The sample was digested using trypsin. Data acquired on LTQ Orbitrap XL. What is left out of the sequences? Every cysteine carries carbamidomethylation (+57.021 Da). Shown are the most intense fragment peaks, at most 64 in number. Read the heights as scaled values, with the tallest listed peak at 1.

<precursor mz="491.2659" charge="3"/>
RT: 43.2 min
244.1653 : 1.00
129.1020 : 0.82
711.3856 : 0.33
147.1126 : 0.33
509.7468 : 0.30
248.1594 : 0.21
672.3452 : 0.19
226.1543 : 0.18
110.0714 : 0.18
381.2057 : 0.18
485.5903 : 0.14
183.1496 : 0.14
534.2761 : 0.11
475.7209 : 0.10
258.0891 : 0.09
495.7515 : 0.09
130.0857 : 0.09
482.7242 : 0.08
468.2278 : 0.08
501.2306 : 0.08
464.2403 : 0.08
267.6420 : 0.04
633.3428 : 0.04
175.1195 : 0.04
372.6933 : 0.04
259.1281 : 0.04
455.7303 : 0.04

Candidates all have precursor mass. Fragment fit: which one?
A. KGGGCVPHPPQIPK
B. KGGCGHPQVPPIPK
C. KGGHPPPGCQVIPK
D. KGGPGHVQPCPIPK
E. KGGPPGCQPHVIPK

D; KGGPGHVQPCPIPK. Ion types: b and y; matched: 3 for A, 4 for B, 3 for C, 9 for D and 3 for E.

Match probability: 99%
Matched peaks: 110.0714 -> imm H | 129.1020 -> y1-H2O | 130.0857 -> y1-NH3 | 147.1126 -> y1 | 226.1543 -> y2-H2O | 244.1653 -> y2 | 258.0891 -> int PC | 259.1281 -> b6-NH3++ | 267.6420 -> b6++ | 372.6933 -> b8-NH3++ | 381.2057 -> b8++ | 468.2278 -> int PCPI | 485.5903 -> p-NH3+++ | 501.2306 -> b10-NH3++ | 509.7468 -> b10++ | 534.2761 -> b6 | 633.3428 -> b7 | 672.3452 -> y13++ | 711.3856 -> y6